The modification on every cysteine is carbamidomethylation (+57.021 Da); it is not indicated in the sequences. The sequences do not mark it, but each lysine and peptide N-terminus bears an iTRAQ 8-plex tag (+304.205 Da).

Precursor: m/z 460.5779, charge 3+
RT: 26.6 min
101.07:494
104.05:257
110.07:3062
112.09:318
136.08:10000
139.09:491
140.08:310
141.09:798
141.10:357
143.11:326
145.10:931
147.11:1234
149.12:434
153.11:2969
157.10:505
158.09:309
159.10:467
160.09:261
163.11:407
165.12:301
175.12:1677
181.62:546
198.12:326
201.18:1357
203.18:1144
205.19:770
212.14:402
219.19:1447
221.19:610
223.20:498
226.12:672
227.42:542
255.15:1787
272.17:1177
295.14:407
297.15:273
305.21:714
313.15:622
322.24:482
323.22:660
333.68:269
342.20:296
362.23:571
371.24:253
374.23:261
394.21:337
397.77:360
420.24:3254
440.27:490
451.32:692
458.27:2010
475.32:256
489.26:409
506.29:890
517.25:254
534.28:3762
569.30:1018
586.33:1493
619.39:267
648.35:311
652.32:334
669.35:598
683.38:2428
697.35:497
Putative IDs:
  DNYPQSVPR	99%
Theoretical neutral mass: 1378.7148 Da; Precursor mass error: -2.1 ppm; Intensity explained: 56%; Bonds covered: 8 of 8; Order not fixed by the main ion series: none
Peak annotations:
Q immonium 101.07
R-NH3 immonium 112.09
Y immonium 136.08
y(1)-NH3+ 158.09
y(1)+ 175.12
int(PQ-CO) 198.12
int(PQ) 226.12
y(2)-NH3+ 255.15
y(2)+ 272.17
int(PQS-H2O) 295.14
int(PQS) 313.15
y(6)-NH3++ 333.68
y(6)++ 342.20
y(3)+ 371.24
b(1)+ 420.24
y(4)+ 458.27
a(2)+ 506.29
b(2)-NH3+ 517.25
b(2)+ 534.28
y(5)-NH3+ 569.30
y(5)+ 586.33
a(3)+ 669.35
y(6)+ 683.38
b(3)+ 697.35

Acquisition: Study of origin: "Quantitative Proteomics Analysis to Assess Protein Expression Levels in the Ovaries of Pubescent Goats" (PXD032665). Species of origin: Capra hircus. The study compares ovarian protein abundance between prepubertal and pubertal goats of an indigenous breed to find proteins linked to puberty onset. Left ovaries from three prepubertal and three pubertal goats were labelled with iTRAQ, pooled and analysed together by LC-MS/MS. Protein cleavage by trypsin. Instrument = Q Exactive HF.